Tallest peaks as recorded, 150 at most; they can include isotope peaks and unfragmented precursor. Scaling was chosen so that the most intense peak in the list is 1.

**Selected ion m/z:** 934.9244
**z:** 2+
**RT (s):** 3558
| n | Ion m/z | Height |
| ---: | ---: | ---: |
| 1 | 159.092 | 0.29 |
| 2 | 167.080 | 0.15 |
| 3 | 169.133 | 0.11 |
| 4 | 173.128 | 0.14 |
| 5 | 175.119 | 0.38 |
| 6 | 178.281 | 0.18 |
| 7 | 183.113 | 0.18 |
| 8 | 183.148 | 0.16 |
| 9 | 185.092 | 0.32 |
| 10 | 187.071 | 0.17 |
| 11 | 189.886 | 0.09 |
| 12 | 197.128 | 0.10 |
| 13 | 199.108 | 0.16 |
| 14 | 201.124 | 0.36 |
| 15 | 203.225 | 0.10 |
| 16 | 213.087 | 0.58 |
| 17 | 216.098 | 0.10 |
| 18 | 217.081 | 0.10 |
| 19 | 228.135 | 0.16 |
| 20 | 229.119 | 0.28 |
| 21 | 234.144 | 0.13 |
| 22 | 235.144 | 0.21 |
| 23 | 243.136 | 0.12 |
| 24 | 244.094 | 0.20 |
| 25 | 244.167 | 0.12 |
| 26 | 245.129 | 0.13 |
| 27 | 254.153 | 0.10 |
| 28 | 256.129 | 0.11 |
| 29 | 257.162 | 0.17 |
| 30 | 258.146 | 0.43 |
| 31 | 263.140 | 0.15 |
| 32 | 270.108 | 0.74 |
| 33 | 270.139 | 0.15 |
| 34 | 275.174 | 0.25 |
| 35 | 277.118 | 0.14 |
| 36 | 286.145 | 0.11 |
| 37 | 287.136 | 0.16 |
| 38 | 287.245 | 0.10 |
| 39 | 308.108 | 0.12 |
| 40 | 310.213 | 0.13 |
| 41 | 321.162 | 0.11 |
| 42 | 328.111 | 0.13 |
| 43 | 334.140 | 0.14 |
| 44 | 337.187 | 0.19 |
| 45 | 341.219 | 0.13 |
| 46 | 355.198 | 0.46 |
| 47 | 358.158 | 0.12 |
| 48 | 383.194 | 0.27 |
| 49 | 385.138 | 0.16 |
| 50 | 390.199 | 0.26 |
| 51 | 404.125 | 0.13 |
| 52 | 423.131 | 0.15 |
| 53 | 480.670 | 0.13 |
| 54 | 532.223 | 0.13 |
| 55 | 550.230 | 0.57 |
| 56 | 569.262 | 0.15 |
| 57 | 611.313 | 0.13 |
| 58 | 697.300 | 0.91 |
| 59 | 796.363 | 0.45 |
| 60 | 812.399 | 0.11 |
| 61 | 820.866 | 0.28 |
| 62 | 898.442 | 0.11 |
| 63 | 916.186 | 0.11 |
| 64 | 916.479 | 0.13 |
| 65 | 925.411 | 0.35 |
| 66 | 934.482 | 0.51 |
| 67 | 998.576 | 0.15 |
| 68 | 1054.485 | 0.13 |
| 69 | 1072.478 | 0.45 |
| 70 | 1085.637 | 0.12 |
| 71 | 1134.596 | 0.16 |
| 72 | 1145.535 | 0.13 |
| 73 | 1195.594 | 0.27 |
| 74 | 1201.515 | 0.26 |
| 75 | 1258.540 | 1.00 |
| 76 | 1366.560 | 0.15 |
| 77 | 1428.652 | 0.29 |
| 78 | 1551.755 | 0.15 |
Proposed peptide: IDPDGLGEFEVFC[+57.0215]DQK
How sure: 99%
Molecular formula: C82H121N19O29S
Theoretical neutral mass: 1867.8298 Da
Backbone bonds with an ion: 11 of 15
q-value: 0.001
Stretches of unproven order: I1-D2, P3-D4, G5-L6, Q15-K16
Annotation: 201.124 (a2), 228.135 (GLG internal), 229.119 (b2), 257.162 (y2-H2O), 258.146 (y2-NH3), 270.108 (PDG internal), 275.174 (y2), 334.140 (GEF internal), 383.194 (PDGL internal), 385.138 (DPDG internal), 390.199 (y3), 404.125 (C[+57.0215]DQ internal), 423.131 (FC[+57.0215]D internal), 532.223 (y4-H2O), 550.230 (y4), 611.313 (b6), 697.300 (y5), 796.363 (y6), 820.866 (y14 2+), 925.411 (y7), 1054.485 (y8-H2O), 1072.478 (y8), 1201.515 (y9), 1258.540 (y10), 1428.652 (y12)

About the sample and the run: The sample: organism: Dichocoenia stokesii; material: coral nubbin (tissue with skeleton). Digestion protease: trypsin. MS/MS acquired on Orbitrap Fusion Lumos.